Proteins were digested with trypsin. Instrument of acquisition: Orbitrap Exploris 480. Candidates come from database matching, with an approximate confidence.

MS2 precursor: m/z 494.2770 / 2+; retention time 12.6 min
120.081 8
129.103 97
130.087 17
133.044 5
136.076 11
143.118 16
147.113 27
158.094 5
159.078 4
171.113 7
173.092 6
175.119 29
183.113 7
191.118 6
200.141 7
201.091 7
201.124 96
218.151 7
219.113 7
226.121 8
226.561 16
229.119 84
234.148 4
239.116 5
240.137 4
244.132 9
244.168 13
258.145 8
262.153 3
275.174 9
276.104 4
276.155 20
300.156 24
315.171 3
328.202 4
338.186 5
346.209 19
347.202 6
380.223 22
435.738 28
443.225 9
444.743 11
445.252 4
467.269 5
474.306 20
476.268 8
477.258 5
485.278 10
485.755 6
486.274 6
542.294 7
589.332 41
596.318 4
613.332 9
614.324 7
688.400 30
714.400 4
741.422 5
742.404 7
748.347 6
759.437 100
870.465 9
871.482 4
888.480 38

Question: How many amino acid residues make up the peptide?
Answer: The peptide has 10 residues.

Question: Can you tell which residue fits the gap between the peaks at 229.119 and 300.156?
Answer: Here the gap is 71.037, a match for alanine (A) with its residue mass of 71.037.

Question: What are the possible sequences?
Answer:
  VEAVDKAGAK 0.99

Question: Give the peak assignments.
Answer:
129.103	y1-H2O
130.087	y1-NH3
143.118	int AV-CO
147.113	y1
171.113	int AV
200.141	y2-H2O
201.124	a2
218.151	y2
229.119	b2
244.132	int DK
258.145	y3-NH3
275.174	y3
300.156	b3
328.202	y4-H2O
346.209	y4
380.223	y8²⁺
435.738	y9-H2O²⁺
444.743	y9²⁺
474.306	y5
485.278	precursor-H2O²⁺
589.332	y6
688.400	y7
741.422	y8-H2O
742.404	y8-NH3
759.437	y8
870.465	y9-H2O
888.480	y9

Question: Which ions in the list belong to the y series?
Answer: y1, y2, y3, y4, y5, y6, y7, y8 and y9.

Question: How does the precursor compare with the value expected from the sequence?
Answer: The deviation from the calculated m/z of 494.2771 is -0.2 ppm.

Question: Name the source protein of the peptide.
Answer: Ig-like domain (Group 3) (CBS1_04245, A0ABX5QRR5), residues 96 to 105.

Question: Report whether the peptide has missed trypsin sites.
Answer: The sequence shows 1: after K6.